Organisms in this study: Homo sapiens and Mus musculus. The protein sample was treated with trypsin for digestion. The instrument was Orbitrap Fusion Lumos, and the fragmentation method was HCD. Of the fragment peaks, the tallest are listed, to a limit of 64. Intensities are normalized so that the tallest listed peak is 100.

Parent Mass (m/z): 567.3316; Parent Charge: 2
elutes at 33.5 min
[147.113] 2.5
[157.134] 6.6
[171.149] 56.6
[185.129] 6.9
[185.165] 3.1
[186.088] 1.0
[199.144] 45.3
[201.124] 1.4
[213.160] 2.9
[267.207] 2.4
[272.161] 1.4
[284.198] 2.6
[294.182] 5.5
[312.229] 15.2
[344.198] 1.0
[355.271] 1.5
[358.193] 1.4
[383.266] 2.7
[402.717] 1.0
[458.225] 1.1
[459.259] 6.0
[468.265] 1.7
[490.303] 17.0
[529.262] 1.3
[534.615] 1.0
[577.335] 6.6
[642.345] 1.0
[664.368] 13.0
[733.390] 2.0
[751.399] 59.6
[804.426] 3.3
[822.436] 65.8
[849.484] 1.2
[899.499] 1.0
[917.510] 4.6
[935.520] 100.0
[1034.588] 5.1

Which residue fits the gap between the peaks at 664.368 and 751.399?
Observed difference: 87.031. Matching residue: serine (S). Residue mass: 87.032.

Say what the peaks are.
147.113 -> y1, 294.182 -> y2, 490.303 -> y4, 577.335 -> y5, 664.368 -> y6, 751.399 -> y7, 822.436 -> y8, 935.520 -> y9, 468.265 -> y9++, 1034.588 -> y10, 199.144 -> b2, 312.229 -> b3, 383.266 -> b4, 733.390 -> y7-H2O, 804.426 -> y8-H2O, 402.717 -> y8-H2O++, 917.510 -> y9-H2O, 459.259 -> y9-H2O++, 171.149 -> a2, 355.271 -> a4, 157.134 -> internal LA-CO, 185.129 -> internal LA, 185.165 -> internal VL-CO, 213.160 -> internal VL, 272.161 -> internal LAS, 284.198 -> internal VLA, 344.198 -> internal PVF

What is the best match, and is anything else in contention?
VVLASSSPVFK (high, 99%)